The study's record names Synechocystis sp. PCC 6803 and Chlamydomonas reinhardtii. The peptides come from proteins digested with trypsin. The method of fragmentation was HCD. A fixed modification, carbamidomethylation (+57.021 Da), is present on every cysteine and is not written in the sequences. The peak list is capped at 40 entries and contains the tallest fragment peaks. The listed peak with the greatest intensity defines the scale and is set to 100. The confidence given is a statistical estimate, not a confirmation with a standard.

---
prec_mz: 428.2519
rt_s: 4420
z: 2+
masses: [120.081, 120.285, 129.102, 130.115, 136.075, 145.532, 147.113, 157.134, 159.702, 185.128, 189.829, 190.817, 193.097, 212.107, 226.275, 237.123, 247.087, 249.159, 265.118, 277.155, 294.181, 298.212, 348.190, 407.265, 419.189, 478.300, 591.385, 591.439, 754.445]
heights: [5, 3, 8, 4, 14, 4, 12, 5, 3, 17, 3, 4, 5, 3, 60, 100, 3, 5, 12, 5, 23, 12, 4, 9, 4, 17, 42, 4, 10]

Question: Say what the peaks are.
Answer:
mz,ion
147.11,y1 +K
294.18,y2 +F
407.27,y3 +L
478.30,y4 +A
591.39,y5 +I
754.45,y6 +Y
265.12,b2 +TY
129.10,y1-H2O
277.16,y2-NH3
237.12,a2
157.13,IA-CO internal
185.13,IA internal
298.21,IAL internal
348.19,YIA internal
120.08,imm F
136.08,imm Y

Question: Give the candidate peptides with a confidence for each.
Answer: TYIALFK [confident, 99%]

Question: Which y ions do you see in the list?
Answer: y1, y2, y3, y4, y5 and y6.

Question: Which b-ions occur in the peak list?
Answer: b2.

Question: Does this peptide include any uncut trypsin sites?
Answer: Missed sites: 0.

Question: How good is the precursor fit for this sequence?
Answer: From the calculated m/z, 428.2524, an error of -1.1 ppm follows.